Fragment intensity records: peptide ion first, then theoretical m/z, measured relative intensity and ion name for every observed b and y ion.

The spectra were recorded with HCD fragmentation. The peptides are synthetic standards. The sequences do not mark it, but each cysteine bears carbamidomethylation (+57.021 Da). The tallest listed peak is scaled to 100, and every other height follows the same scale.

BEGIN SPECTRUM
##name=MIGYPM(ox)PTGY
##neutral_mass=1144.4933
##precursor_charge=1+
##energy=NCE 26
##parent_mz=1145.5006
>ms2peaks
(302.153 2) b3
(437.203 30) y4
(562.269 2) b5
(584.238 2) y5
(681.291 100) y6
(709.305 19) b6
(844.355 6) y7
(901.376 9) y8
(907.405 5) b8
(964.427 3) b9
END SPECTRUM

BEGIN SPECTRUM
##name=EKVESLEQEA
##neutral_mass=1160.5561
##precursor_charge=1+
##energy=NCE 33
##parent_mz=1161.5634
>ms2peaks
(258.145 48) b2
(347.156 34) y3
(357.213 100) b3
(486.256 76) b4
(573.288 34) b5
(589.283 25) y5
(686.372 68) b6
(815.415 85) b7
(943.473 87) b8
(1072.516 58) b9
END SPECTRUM

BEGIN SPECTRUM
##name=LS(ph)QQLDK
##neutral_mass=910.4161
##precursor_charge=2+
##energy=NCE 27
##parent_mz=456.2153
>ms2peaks
(147.113 65) y1
(262.140 90) y2
(281.090 29) b2
(316.174 4) y5^2
(375.224 75) y3
(503.282 61) y4
(537.207 9) b4
(631.341 54) y5
(798.339 100) y6
END SPECTRUM

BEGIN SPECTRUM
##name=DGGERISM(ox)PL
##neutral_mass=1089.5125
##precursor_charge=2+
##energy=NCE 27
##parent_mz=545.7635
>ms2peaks
(229.155 100) y2
(358.172 1) b7^2
(376.190 3) y3
(431.690 10) b8^2
(480.216 3) b9^2
(515.221 2) b5
(628.305 5) b6
(715.337 7) b7
(732.407 1) y6
(862.372 83) b8
END SPECTRUM

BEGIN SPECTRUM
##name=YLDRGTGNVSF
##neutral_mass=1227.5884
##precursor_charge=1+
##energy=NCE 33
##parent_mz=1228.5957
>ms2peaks
(253.118 2) y2
(277.155 9) b2
(392.182 6) b3
(548.283 36) b4
(605.304 5) b5
(681.320 5) y7
(706.352 4) b6
(763.373 5) b7
(837.421 100) y8
(877.416 15) b8
(952.448 9) y9
(976.485 8) b9
(1063.517 20) b10
(1065.532 4) y10
END SPECTRUM

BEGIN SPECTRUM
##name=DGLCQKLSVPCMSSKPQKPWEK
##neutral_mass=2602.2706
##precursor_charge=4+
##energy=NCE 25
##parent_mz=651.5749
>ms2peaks
(147.113 2) y1
(286.140 2) b3
(408.208 2) b7^2
(451.724 6) b8^2
(456.751 2) y7^2
(501.258 2) b9^2
(534.930 100) y13^3
(559.287 3) y4
(567.953 3) y14^3
(574.229 1) b5
(607.830 3) y10^2
(673.350 8) y11^2
(677.357 1) y17^3
(702.324 2) b6
(753.366 8) y12^2
(773.387 8) y19^3
(801.892 75) y13^2
(815.408 2) b7
(851.426 2) y14^2
(894.926 2) b16^2
(902.440 7) b8
(912.494 3) y7
(1001.508 12) b9
END SPECTRUM

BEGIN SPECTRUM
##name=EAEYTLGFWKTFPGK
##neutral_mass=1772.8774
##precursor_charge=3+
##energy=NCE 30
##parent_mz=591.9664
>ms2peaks
(147.113 14) y1
(201.087 18) b2
(204.134 12) y2
(301.187 82) y3
(330.130 6) b3
(339.203 2) y6^2
(432.242 8) y7^2
(448.255 12) y4
(505.777 13) y8^2
(534.287 88) y9^2
(549.303 21) y5
(590.829 75) y10^2
(641.353 100) y11^2
(677.398 24) y6
(722.885 54) y12^2
(787.406 21) y13^2
(822.925 5) y14^2
(863.477 35) y7
(1010.546 11) y8
(1067.567 41) y9
(1180.651 9) y10
(1281.699 2) y11
END SPECTRUM